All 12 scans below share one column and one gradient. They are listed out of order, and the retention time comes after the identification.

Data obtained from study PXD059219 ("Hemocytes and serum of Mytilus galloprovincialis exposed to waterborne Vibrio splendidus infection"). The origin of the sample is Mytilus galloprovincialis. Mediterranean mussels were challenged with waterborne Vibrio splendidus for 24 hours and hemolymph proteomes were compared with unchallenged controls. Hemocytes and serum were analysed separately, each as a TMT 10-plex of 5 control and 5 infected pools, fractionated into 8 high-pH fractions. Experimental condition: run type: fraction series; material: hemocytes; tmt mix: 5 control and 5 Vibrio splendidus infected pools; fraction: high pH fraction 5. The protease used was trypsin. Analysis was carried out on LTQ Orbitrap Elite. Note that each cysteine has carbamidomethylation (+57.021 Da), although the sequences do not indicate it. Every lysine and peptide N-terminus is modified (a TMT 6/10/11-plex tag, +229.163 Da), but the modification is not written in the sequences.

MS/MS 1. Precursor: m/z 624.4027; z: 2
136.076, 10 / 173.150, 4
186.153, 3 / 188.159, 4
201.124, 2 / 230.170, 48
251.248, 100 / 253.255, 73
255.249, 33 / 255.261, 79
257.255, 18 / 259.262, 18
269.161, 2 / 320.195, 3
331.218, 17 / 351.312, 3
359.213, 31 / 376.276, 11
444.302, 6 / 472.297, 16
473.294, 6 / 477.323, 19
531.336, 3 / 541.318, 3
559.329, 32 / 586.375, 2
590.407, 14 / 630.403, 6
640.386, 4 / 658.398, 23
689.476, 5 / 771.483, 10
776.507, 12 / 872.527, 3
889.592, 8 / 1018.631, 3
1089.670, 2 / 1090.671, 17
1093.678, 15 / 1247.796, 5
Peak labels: 376.276 -> y1, 477.323 -> y2, 590.407 -> y3, 689.476 -> y4, 776.507 -> y5, 889.592 -> y6, 359.213 -> b1, 472.297 -> b2, 559.329 -> b3, 658.398 -> b4, 771.483 -> b5, 872.527 -> b6, 541.318 -> b3-H2O, 640.386 -> b4-H2O, 331.218 -> a1, 444.302 -> a2, 531.336 -> a3, 630.403 -> a4, 1247.796 -> prec, 230.170 -> cleaved tag
Candidate peptides:
#1 EISVITK | confident, 99%
Eluted at 100.9 min

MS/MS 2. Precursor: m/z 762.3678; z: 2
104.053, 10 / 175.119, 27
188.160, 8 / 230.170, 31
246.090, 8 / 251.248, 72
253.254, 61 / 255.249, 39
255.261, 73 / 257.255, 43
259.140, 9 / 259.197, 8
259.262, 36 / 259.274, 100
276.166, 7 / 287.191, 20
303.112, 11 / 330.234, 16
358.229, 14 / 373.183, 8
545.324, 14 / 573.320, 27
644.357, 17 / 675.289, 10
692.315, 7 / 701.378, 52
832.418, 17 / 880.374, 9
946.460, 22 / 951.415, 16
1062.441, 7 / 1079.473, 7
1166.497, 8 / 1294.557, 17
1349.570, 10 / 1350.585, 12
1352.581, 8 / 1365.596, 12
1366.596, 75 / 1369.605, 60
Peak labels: 175.119 -> y1, 276.166 -> y2, 692.315 -> y6, 880.374 -> y8, 951.415 -> y9, 1079.473 -> y10, 1166.497 -> y11, 287.191 -> b1, 358.229 -> b2, 573.320 -> b4, 644.357 -> b5, 701.378 -> b6, 832.418 -> b7, 946.460 -> b8, 259.140 -> y2-NH3, 373.183 -> y3-NH3, 675.289 -> y6-NH3, 1062.441 -> y10-NH3, 259.197 -> a1, 330.234 -> a2, 545.324 -> a4, 303.112 -> internal GMN, 104.053 -> imm. M, 230.170 -> cleaved tag
Candidate peptides:
#1 GASQAGMNMGNTR | confident, 99%
Eluted at 53.3 min

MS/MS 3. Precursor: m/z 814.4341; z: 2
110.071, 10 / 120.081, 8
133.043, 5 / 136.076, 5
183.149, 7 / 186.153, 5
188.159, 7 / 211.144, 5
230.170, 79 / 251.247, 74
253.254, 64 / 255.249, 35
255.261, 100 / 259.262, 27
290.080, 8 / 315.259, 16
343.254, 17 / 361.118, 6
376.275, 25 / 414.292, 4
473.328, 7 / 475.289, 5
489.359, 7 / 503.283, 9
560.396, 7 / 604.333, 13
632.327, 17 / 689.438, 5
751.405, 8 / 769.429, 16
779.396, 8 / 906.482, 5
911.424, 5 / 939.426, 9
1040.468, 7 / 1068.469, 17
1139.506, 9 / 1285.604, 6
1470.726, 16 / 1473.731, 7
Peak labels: 376.275 -> y1, 489.359 -> y2, 560.396 -> y3, 689.438 -> y4, 1285.604 -> y8, 343.254 -> b1, 503.283 -> b2, 632.327 -> b3, 779.396 -> b4, 939.426 -> b5, 1068.469 -> b6, 1139.506 -> b7, 315.259 -> a1, 475.289 -> a2, 604.333 -> a3, 751.405 -> a4, 911.424 -> a5, 1040.468 -> a6, 361.118 -> internal CEA, 120.081 -> imm. F, 133.043 -> imm. C(cam), 230.170 -> cleaved tag
Candidate peptides:
#1 LCEFCEALK | confident, 99%
Eluted at 131.9 min

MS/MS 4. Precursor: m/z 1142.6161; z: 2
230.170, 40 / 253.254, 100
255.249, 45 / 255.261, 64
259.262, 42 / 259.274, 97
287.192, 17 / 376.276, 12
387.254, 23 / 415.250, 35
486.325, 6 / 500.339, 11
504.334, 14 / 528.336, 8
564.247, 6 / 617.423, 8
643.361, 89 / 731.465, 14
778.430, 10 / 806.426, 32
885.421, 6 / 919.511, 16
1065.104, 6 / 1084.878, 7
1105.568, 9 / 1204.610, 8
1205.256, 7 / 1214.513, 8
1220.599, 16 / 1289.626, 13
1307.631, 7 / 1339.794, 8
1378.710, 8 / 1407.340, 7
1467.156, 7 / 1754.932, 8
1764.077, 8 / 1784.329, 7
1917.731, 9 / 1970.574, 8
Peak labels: 376.276 -> y1, 504.334 -> y2, 617.423 -> y3, 731.465 -> y4, 287.192 -> b1, 415.250 -> b2, 528.336 -> b3, 643.361 -> b4, 806.426 -> b5, 919.511 -> b6, 1105.568 -> b8, 1220.599 -> b9, 1307.631 -> b10, 486.325 -> y2-H2O, 1289.626 -> b10-H2O, 387.254 -> a2, 500.339 -> a3, 778.430 -> a5, 230.170 -> cleaved tag
Candidate peptides:
#1 GQIDYLGEDSFVNIQK | confident, 99%
Eluted at 151.0 min

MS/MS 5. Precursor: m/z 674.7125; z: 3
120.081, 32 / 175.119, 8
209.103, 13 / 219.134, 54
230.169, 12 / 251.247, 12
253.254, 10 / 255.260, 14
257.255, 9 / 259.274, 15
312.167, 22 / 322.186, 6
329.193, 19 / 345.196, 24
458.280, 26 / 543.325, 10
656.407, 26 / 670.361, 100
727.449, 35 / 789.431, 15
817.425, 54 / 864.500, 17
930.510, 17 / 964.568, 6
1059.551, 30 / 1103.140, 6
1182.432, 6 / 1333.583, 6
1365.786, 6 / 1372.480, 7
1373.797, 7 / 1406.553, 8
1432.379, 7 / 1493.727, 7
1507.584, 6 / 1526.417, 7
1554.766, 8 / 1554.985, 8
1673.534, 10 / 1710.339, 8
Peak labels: 175.119 -> y1, 329.193 -> y3, 543.325 -> y5, 656.407 -> y6, 727.449 -> y7, 864.500 -> y8, 345.196 -> b1, 458.280 -> b2, 670.361 -> b4, 817.425 -> b5, 930.510 -> b6, 1059.551 -> b7, 312.167 -> y3-NH3, 789.431 -> a5, 209.103 -> internal HA, 322.186 -> internal HAI, 120.081 -> imm. F, 230.169 -> cleaved tag
Candidate peptides:
#1 DLPDFIEVHAITLPGR | confident, 99%
Eluted at 159.0 min

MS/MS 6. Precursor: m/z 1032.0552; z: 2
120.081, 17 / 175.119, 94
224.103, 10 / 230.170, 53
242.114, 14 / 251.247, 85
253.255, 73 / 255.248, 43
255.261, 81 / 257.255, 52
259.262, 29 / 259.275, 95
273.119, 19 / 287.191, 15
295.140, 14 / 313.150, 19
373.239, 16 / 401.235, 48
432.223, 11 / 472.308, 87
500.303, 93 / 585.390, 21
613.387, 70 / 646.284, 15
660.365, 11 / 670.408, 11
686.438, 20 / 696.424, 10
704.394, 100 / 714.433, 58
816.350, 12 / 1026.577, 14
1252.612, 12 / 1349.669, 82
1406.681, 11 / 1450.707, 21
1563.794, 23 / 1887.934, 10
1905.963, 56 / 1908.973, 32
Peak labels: 175.119 -> y1, 704.394 -> y6, 1252.612 -> y12, 1349.669 -> y13, 1450.707 -> y14, 1563.794 -> y15, 287.191 -> b1, 401.235 -> b3, 500.303 -> b4, 613.387 -> b5, 714.433 -> b6, 1026.577 -> b10, 273.119 -> y2-NH3, 696.424 -> b6-H2O, 373.239 -> a3, 472.308 -> a4, 585.390 -> a5, 686.438 -> a6, 224.103 -> internal PGS-H2O, 242.114 -> internal PGS, 313.150 -> internal PGSA, 120.081 -> imm. F, 230.170 -> cleaved tag
Candidate peptides:
#1 GGGVLTPGSAFADTSLIDR | confident, 99%
Eluted at 144.9 min

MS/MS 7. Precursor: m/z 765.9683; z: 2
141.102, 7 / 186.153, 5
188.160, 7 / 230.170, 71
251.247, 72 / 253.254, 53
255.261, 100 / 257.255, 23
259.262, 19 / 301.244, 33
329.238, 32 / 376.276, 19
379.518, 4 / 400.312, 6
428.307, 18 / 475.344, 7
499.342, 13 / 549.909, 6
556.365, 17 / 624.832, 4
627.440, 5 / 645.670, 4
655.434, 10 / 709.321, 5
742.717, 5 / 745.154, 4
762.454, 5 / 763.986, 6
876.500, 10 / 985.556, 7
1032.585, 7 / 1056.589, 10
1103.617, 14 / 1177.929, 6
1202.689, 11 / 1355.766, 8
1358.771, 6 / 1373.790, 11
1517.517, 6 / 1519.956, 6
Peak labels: 376.276 -> y1, 475.344 -> y2, 762.454 -> y5, 876.500 -> y6, 1032.585 -> y8, 1103.617 -> y9, 1202.689 -> y10, 329.238 -> b1, 428.307 -> b2, 499.342 -> b3, 556.365 -> b4, 655.434 -> b5, 985.556 -> b8, 1056.589 -> b9, 301.244 -> a1, 400.312 -> a2, 627.440 -> a5, 230.170 -> cleaved tag
Candidate peptides:
#1 VVAGVNESAVK | confident, 99%
Eluted at 90.5 min

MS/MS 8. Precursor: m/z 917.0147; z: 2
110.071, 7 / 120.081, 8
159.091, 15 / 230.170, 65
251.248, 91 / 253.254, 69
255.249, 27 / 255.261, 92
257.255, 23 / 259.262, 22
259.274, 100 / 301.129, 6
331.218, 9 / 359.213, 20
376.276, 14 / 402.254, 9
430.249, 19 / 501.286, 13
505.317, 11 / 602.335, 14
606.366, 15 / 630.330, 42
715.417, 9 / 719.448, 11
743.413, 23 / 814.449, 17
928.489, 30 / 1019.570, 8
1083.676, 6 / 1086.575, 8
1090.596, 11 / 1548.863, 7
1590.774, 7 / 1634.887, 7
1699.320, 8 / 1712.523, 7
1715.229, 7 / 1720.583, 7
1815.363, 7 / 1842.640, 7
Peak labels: 376.276 -> y1, 505.317 -> y2, 606.366 -> y3, 719.448 -> y4, 1019.570 -> y6, 359.213 -> b1, 430.249 -> b2, 501.286 -> b3, 630.330 -> b4, 743.413 -> b5, 814.449 -> b6, 928.489 -> b7, 331.218 -> a1, 402.254 -> a2, 602.335 -> a4, 715.417 -> a5, 159.091 -> imm. W, 230.170 -> cleaved tag
Candidate peptides:
#1 EAAELANWITEK | confident, 99%
Eluted at 156.6 min

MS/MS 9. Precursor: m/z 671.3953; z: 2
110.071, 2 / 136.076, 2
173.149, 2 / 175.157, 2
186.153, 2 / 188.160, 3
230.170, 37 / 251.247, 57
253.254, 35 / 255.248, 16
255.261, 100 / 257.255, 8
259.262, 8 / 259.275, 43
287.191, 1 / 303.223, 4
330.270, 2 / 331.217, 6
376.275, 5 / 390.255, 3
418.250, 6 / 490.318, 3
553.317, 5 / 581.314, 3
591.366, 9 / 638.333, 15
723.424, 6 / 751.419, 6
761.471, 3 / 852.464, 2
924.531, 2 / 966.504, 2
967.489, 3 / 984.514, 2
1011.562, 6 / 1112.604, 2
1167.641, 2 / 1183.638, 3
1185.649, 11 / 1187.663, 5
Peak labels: 376.275 -> y1, 490.318 -> y2, 591.366 -> y3, 761.471 -> y5, 924.531 -> y6, 1011.562 -> y7, 331.217 -> b1, 418.250 -> b2, 581.314 -> b3, 638.333 -> b4, 751.419 -> b5, 852.464 -> b6, 966.504 -> b7, 303.223 -> a1, 390.255 -> a2, 553.317 -> a3, 723.424 -> a5, 136.076 -> imm. Y, 230.170 -> cleaved tag
Candidate peptides:
#1 TSYGITNK | confident, 99%
Eluted at 76.9 min

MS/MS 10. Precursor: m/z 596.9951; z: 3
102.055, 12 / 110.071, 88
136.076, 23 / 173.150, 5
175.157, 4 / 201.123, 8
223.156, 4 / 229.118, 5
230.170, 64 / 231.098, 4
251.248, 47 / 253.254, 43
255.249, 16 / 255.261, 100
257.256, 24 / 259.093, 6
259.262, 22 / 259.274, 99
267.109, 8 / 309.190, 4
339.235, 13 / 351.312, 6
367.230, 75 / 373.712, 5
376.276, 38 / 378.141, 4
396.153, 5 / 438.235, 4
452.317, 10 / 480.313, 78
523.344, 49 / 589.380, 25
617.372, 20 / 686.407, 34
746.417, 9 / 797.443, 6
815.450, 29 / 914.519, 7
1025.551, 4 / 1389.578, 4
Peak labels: 376.276 -> y1, 523.344 -> y2, 686.407 -> y3, 815.450 -> y4, 914.519 -> y5, 367.230 -> b1, 480.313 -> b2, 617.372 -> b3, 309.190 -> b3^2+, 746.417 -> b4, 373.712 -> b4^2+, 438.235 -> b5^2+, 797.443 -> y4-H2O, 1025.551 -> y6-H2O, 339.235 -> a1, 452.317 -> a2, 589.380 -> a3, 201.123 -> internal EV-CO, 229.118 -> internal EV, 231.098 -> internal EE-CO, 259.093 -> internal EE, 267.109 -> internal HE, 378.141 -> internal HEE-H2O, 396.153 -> internal HEE, 102.055 -> imm. E, 110.071 -> imm. H, 136.076 -> imm. Y, 230.170 -> cleaved tag
Candidate peptides:
#1 HLHEEVEYFK | confident, 99%
Eluted at 81.2 min

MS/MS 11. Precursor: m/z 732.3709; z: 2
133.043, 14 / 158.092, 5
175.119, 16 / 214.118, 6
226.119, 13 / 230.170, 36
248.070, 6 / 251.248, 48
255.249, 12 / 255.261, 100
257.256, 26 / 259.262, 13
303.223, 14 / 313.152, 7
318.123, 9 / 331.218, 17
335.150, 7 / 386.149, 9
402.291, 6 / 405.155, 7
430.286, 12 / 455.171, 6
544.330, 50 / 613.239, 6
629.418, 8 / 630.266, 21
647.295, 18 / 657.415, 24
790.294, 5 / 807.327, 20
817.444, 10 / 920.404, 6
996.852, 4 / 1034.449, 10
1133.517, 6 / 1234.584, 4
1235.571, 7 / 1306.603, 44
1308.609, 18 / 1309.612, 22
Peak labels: 175.119 -> y1, 335.150 -> y2, 647.295 -> y5, 807.327 -> y6, 920.404 -> y7, 1034.449 -> y8, 1133.517 -> y9, 331.218 -> b1, 430.286 -> b2, 544.330 -> b3, 657.415 -> b4, 817.444 -> b5, 158.092 -> y1-NH3, 318.123 -> y2-NH3, 405.155 -> y3-NH3, 630.266 -> y5-NH3, 790.294 -> y6-NH3, 303.223 -> a1, 402.291 -> a2, 629.418 -> a4, 313.152 -> internal PQS, 386.149 -> internal CPQ, 133.043 -> imm. C(cam), 230.170 -> cleaved tag
Candidate peptides:
#1 TVNICPQSCR | confident, 99%
Eluted at 71.3 min

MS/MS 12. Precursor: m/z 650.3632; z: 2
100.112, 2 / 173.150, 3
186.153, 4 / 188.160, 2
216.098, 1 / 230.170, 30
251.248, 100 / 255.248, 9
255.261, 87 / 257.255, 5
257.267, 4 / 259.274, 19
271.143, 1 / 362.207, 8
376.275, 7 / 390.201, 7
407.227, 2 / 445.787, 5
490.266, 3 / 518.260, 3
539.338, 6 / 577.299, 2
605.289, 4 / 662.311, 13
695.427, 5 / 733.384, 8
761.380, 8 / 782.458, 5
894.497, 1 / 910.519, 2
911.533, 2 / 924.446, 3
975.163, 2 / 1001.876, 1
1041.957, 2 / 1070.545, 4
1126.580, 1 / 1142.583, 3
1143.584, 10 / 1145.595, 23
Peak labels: 376.275 -> y1, 539.338 -> y2, 695.427 -> y4, 782.458 -> y5, 910.519 -> y6, 390.201 -> b1, 518.260 -> b2, 605.289 -> b3, 662.311 -> b4, 761.380 -> b5, 924.446 -> b6, 362.207 -> a1, 490.266 -> a2, 577.299 -> a3, 733.384 -> a5, 230.170 -> cleaved tag
Candidate peptides:
#1 CQSGVYK | confident, 99%
Eluted at 58.6 min